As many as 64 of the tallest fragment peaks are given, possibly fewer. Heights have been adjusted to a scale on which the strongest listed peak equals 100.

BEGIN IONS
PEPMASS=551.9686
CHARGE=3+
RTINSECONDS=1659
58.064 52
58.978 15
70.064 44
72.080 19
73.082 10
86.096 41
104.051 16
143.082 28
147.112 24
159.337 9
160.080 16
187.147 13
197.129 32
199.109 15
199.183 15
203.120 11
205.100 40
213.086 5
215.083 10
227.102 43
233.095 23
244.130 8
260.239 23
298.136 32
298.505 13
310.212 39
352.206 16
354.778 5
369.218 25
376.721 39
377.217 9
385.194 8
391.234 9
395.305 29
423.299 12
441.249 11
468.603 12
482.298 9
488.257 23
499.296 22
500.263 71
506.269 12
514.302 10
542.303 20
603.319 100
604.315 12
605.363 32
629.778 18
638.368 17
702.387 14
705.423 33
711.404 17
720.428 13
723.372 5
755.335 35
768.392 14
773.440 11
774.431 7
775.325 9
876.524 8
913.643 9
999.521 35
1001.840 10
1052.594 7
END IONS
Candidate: MTPVLLPEAVPDIMK (99%)
Formula: C75H128N16O21S2; Calculated monoisotopic mass: 1652.8881 Da; Explained intensity: 42%; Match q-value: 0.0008; Observed mass: 1652.884 Da; Residues the ladder does not order: M1-T2, P3-L5, P7-A9, I13-M14
Peak assignments: 603.32: y5, 500.26: y9^2, 70.06: imm(P), 86.10: imm(L/I), 205.10: a2, 310.21: internal PVL, 999.52: y9, 147.11: y1, 233.10: b2, 488.26: y4-H2O, 542.30: b5, 72.08: imm(V), 711.40: y13^2, 104.05: imm(M), 702.39: y6, 506.27: y4, 423.30: internal PVLL, 215.08: b2-H2O, 391.23: y3

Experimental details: The peptides come from proteins digested with trypsin. Peptides were fragmented with CID.